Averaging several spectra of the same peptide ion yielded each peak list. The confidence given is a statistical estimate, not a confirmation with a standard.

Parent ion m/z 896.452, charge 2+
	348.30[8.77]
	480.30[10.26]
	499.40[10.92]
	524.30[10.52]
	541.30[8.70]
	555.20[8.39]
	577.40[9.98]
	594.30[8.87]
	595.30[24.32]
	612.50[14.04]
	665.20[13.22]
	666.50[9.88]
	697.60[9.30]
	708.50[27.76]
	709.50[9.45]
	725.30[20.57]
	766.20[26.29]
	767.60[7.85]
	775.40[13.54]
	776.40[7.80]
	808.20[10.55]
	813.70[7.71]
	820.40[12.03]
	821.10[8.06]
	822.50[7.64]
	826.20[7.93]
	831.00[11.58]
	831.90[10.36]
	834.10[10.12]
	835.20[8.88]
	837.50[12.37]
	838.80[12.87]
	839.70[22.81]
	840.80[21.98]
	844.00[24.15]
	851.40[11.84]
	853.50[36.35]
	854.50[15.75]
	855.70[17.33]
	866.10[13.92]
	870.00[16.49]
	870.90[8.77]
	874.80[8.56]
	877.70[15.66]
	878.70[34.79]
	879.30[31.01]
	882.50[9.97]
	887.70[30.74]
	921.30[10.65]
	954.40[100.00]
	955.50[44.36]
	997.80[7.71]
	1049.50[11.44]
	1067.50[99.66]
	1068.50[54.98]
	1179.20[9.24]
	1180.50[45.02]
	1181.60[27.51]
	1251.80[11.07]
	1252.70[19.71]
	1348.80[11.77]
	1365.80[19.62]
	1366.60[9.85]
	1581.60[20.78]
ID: IPSENAIITSTSTESNK
Certainty: 0.99
Elemental formula: C74H126N20O31
Monoisotopic mass: 1790.8898 Da
Explained intensity: 58%
Bonds covered: 10 of 16
Protein: Man(5)GlcNAc(2)-PP-dolichol translocation protein RFT1 (rft1, O94302)
Position in protein: 74-90
Protein's organism: Schizosaccharomyces pombe
Stretches of unproven order: I1-P2, S3-E4, S12-E14, S15-K17
Peak labels:
348.30: y3
524.30: b5-NH3
541.30: b5
594.30: b6-H2O
595.30: b6-NH3
612.50: b6
665.20: y6
708.50: b7-NH3
709.50: b7-NH3 M+1
725.30: b7
766.20: y7
820.40: b8-H2O
853.50: y8
854.50: y8 M+1
887.70: precursor-H2O++
954.40: y9
955.50: y9 M+1
1049.50: y10-H2O
1067.50: y10
1068.50: y10 M+1
1180.50: y11
1181.60: y11 M+1
1251.80: y12
1365.80: y13
1581.60: y15

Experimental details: Sample origin: Schizosaccharomyces pombe. Fragmentation: CID. Fragment m/z values are accurate only to about 0.5.